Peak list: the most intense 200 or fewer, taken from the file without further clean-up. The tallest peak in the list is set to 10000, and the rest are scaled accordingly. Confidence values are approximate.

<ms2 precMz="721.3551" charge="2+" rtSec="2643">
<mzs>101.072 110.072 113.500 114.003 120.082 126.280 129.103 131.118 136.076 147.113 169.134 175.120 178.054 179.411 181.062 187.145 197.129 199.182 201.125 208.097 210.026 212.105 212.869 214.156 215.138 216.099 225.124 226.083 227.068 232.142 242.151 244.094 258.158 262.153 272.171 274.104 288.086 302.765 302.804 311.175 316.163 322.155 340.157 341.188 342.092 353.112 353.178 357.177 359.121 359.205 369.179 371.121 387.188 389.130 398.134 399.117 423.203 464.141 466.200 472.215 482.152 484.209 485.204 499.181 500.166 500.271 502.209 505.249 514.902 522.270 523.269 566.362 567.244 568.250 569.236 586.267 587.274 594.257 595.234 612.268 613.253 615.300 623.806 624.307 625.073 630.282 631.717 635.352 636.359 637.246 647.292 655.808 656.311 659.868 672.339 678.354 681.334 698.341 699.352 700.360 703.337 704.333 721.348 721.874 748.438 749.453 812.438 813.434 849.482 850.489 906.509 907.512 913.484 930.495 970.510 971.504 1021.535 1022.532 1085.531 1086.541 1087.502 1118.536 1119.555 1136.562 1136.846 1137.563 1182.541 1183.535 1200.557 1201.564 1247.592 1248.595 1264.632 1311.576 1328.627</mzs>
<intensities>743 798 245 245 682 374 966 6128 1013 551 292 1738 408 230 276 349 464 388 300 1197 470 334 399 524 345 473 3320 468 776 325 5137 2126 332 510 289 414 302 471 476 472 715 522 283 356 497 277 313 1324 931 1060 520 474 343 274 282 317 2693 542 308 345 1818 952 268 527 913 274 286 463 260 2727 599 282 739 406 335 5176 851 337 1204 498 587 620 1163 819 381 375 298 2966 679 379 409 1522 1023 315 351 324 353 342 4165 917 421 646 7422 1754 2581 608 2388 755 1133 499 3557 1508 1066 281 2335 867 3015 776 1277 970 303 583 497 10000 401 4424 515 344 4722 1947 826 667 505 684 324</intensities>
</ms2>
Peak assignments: y1 +R at 175.120 | y2 +M[Oxidation] at 322.155 | y3 +T at 423.203 | y4 +Y at 586.267 | y5 +L at 699.352 | y6 +L at 812.438 | y7 +T at 913.484 | y8 +G at 970.510 | y9 +D at 1085.531 | y10 +D at 1200.557 | y11 +Q at 1328.627 | b2 +IQ at 242.151 | b3 +D at 357.177 | b6 +DGT at 630.282 | y2-64 at 258.158 | y3-64 at 359.205 | y4-64 at 522.270 | y4-17 at 569.236 | y5-64 at 635.352 | y5-18 at 681.334 | y6-64 at 748.438 | y7-64 at 849.482 | y8-64 at 906.509 | y9-64 at 1021.535 | y10-64 at 1136.562 | y10-18 at 1182.541 | y11-17 at 1311.576 | y11-18^2 at 655.808 | b2-17 at 225.124 | b3-17 at 340.157 | b6-18 at 612.268 | b6-17 at 613.253 | a2 at 214.156 | internal DGT at 274.104 | internal DDG at 288.086 | internal QDD at 359.121 | internal DGTL at 387.188 | internal DDGT at 389.130 | Q immonium at 101.072 | Y immonium at 136.076 | y4-64 iso1 at 523.269 | y4 iso1 at 587.274 | y5-64 iso1 at 636.359 | y11-18^2 iso1 at 656.311 | y5 iso1 at 700.360 | y6 iso1 at 813.434 | y7-64 iso1 at 850.489 | y8-64 iso1 at 907.512 | y8 iso1 at 971.504 | y9-64 iso1 at 1022.532 | y9 iso1 at 1086.541 | y10-64 iso1 at 1137.563 | y10-18 iso1 at 1183.535 | y10 iso1 at 1201.564
Putative peptide: IQDDGTLLYTM[Oxidation]R (prob. 99%)
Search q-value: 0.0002
Measured neutral mass: 1440.696 Da

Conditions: Species listed for the study: Mus musculus and Rattus norvegicus. The sample was digested using trypsin. Precursors were fragmented using HCD.